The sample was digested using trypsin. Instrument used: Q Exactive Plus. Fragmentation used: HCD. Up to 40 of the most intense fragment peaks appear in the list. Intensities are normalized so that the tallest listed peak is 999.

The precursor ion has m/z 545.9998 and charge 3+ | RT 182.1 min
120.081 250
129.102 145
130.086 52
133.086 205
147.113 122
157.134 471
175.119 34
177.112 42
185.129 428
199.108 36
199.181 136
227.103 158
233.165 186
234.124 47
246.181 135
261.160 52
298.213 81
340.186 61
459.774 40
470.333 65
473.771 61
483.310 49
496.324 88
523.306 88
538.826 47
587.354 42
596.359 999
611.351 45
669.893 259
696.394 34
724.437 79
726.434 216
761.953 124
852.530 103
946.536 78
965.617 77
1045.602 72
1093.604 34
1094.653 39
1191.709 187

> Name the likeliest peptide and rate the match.
LALFPEIKLDHIVK
Match confidence: 99%

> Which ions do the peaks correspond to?
Imm-F: 120.081
y(1)-18: 129.102
y(1)-17: 130.086
y(1): 147.113
a(2): 157.134
b(2): 185.129
int(PE-28): 199.108
int(PE): 227.103
int(LF-28): 233.165
y(2): 246.181
int(LF): 261.160
b(3): 298.213
int(PEI): 340.186
y(8)(2+): 483.310
y(4): 496.324
y(9)-18(2+): 538.826
y(10)-18(2+): 587.354
y(10)(2+): 596.359
y(5): 611.351
y(11)(2+): 669.893
int(PEIKLD): 696.394
y(6): 724.437
y(12)(2+): 726.434
y(13)(2+): 761.953
y(7): 852.530
y(8): 965.617
y(9): 1094.653
y(10): 1191.709

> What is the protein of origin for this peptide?
Pescadillo homolog (CG4364, Q9VL96), residues 106 to 119.

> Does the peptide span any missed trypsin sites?
1; cleavage was missed after K8.

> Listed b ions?
b2 and b3.